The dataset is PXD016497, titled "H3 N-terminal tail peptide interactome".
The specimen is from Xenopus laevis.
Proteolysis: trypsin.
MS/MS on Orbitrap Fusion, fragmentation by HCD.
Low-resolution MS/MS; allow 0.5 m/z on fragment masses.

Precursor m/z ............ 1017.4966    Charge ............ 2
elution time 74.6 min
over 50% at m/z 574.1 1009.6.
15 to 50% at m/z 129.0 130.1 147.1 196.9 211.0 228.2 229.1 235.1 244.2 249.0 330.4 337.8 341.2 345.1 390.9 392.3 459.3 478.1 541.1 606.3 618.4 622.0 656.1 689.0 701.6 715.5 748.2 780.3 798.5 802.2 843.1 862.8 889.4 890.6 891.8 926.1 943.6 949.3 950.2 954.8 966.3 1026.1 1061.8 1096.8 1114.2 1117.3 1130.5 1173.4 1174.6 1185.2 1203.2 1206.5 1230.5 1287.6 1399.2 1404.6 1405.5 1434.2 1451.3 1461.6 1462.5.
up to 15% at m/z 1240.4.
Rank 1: YLNEVELFHSIDPNESK (99%)
Modified residues: none | Calculated mass: 2032.9742 Da | Precursor error: +2.2 ppm | Organism: Xenopus laevis | Residues the ladder does not order: Y1-N3, E4-E6, P13-S16
Ion assignments: 129.0 is y1-H2O | 147.1 is y1 | 249.0 is a2 | 345.1 is y3-H2O | 390.9 is b3 | 574.1 is y5 | 689.0 is y6 | 748.2 is b6 | 802.2 is y7 | 843.1 is b7-H2O | 889.4 is y8 | 1026.1 is y9 | 1173.4 is y10